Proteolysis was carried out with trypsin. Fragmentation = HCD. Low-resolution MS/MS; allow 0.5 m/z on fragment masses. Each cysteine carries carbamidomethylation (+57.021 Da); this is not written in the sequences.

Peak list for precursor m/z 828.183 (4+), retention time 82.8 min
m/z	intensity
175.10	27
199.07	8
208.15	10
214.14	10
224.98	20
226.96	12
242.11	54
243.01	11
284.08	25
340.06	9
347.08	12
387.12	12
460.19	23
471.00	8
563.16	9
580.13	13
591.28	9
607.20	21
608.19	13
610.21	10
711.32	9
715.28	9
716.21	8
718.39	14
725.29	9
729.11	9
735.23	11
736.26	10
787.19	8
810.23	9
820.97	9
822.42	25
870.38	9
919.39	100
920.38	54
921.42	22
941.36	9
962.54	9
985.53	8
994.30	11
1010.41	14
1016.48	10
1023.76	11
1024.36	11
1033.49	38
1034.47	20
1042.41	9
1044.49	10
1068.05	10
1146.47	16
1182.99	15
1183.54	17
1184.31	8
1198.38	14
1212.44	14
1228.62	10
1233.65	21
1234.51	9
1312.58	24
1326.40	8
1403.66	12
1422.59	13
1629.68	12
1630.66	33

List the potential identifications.
#1 IQLGFCIIHAENGVKPEGLSLNPSQFLGDR | high, 99%

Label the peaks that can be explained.
175.10 y1+; 214.14 a2+; 242.11 b2+; 347.08 y3+; 460.19 y4+; 607.20 y5+; 718.39 y6-NH3+ or b13-H2O++; 735.23 y6+; 822.42 y7+; 870.38 y16-H2O++; 919.39 y8+; 920.38 y8+ 13C; 1016.48 y9-NH3+; 1023.76 y28+++; 1033.49 y9+; 1034.47 y9+ 13C; 1146.47 y10+; 1183.54 y22++; 1233.65 y11+; 1234.51 y11+ 13C; 1403.66 y13+; 1629.68 y15+

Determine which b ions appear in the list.
b2.

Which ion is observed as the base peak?
The ion y8+ accounts for m/z 919.39: the last 8 residues (PSQFLGDR), charge 1+.

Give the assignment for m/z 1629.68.
m/z 1629.68, ion y15+, the last 15 residues (PEGLSLNPSQFLGDR), charge 1+.

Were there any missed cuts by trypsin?
No, none.